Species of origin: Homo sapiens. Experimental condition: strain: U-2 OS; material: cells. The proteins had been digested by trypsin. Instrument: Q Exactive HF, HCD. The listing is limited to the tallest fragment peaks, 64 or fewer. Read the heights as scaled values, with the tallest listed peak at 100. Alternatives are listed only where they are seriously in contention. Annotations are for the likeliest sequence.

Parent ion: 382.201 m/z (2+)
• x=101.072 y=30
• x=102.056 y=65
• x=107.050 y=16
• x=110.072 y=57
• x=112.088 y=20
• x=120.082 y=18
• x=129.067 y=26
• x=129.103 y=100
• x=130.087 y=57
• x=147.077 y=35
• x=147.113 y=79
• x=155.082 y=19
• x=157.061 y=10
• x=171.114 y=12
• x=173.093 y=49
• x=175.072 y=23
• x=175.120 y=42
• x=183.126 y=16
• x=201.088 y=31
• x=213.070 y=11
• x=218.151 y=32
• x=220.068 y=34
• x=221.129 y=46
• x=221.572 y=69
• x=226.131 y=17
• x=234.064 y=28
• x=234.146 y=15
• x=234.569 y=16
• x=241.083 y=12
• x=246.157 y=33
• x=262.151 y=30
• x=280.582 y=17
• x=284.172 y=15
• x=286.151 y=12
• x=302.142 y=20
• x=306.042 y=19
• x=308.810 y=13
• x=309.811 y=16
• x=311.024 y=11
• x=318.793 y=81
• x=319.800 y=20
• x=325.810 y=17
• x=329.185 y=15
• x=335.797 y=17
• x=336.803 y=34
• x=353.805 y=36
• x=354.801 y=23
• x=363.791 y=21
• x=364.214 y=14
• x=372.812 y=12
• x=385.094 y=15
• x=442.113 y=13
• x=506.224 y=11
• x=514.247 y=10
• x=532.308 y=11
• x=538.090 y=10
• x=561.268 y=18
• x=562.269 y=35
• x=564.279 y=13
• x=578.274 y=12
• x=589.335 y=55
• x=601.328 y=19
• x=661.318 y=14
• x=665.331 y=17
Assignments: {"y1+ +K": 147.11, "y2+ +S": 234.15, "y5+ +GLQ": 532.31, "y6+ +G": 589.34, "b2+ +SS": 175.07, "y1-H2O+": 129.10, "y1-NH3+": 130.09, "b2-H2O+": 157.06, "a2+": 147.08, "Q immonium": 101.07}
Interpretation: SSGGLQSK
Match confidence: 95%
Other contenders: none
PTMs: none
Monoisotopic mass: 762.3872 Da
Intensity explained: 24%